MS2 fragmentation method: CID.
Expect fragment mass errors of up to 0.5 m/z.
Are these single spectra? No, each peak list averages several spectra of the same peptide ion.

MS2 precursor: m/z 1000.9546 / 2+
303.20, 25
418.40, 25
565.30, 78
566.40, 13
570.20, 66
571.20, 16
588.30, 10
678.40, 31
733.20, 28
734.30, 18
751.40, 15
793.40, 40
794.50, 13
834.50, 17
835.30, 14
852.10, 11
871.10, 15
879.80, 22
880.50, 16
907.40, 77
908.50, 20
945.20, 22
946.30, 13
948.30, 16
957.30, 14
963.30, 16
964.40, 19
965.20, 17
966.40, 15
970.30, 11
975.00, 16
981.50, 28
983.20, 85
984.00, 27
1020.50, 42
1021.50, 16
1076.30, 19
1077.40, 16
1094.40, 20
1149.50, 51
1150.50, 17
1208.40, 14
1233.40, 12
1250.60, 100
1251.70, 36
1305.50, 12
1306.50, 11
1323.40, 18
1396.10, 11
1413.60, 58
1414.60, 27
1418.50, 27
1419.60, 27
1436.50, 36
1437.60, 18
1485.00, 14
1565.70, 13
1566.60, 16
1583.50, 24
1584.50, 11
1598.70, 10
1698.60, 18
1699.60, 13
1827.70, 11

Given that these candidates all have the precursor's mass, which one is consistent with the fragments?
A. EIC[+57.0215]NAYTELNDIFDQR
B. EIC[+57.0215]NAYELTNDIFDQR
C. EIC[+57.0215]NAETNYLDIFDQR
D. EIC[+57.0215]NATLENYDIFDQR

(A)
Match counts for b and y ions: 23 for A, 20 for B, 15 for C and 15 for D.

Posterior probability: 0.99
What each peak is:
* 303.20 = y2
* 565.30 = y4
* 678.40 = y5
* 793.40 = y6
* 907.40 = y7
* 1020.50 = y8
* 1149.50 = y9
* 1250.60 = y10
* 1413.60 = y11
* 1598.70 = y13
* 879.80 = y14(2+)
* 588.30 = b5
* 751.40 = b6
* 981.50 = b8
* 1094.40 = b9
* 1208.40 = b10
* 1323.40 = b11
* 1436.50 = b12
* 1698.60 = b14
* 570.20 = b5-18
* 733.20 = b6-18
* 963.30 = b8-18
* 964.40 = b8-17
* 1305.50 = b11-18
* 1565.70 = b13-18
* 1566.60 = b13-17
* 566.40 = y4+i
* 794.50 = y6+i
* 908.50 = y7+i
* 1021.50 = y8+i
* 1150.50 = y9+i
* 1251.70 = y10+i
* 1414.60 = y11+i
* 1437.60 = b12+i
* 1699.60 = b14+i